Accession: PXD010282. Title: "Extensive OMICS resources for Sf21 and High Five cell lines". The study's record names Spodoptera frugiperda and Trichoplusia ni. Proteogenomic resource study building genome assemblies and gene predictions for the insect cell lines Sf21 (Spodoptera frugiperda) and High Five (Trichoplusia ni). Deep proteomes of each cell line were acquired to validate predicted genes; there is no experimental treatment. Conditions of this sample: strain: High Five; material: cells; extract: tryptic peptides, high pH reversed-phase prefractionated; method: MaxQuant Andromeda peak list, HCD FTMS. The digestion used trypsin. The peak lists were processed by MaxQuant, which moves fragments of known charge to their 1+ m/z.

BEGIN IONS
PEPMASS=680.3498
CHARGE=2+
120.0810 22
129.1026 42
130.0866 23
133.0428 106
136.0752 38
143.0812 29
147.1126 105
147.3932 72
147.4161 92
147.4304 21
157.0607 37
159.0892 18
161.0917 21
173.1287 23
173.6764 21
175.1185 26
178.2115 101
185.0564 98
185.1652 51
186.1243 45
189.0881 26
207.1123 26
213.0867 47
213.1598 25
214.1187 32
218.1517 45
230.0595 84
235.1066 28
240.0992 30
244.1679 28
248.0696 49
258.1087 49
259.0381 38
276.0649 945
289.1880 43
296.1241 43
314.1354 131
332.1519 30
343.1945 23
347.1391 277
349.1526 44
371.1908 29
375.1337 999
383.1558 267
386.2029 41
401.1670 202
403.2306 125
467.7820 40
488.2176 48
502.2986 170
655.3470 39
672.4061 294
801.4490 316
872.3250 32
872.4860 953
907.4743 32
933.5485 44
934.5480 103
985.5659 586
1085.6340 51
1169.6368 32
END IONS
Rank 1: C[+57.0215]DVIAEGIVNAAK, probability 99%
Molecular formula: C57H98N16O20S | Share of listed intensity explained: 73% | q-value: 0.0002 | Protein: Succinate--CoA ligase [ADP-forming] subunit beta, mitochondrial (LOC113493526, A0A7E5VGA9) | Position in protein: 370-382 | Order not shown by the fragments: C1-D2, G7-I8
Peak assignments: y_1 147.11, y_2 218.15, y_3 289.19, y_4 403.23, y_5 502.30, y_7 672.41, y_8 801.45, y_9 872.49, y_10 985.57, b_2 276.06, b_3 375.13, b_4 488.22, y_1-H2O 129.10, y_1-NH3 130.09, y_4-NH3 386.20, a_1 133.04, a_2 248.07, a_3 347.14, int(AA) 143.08, int(VI-CO) 185.17, int(VN-CO) 186.12, int(VI) 213.16, int(VN) 214.12, int(AEG-H2O) 240.10, int(AEG) 258.11, int(IAEG) 371.19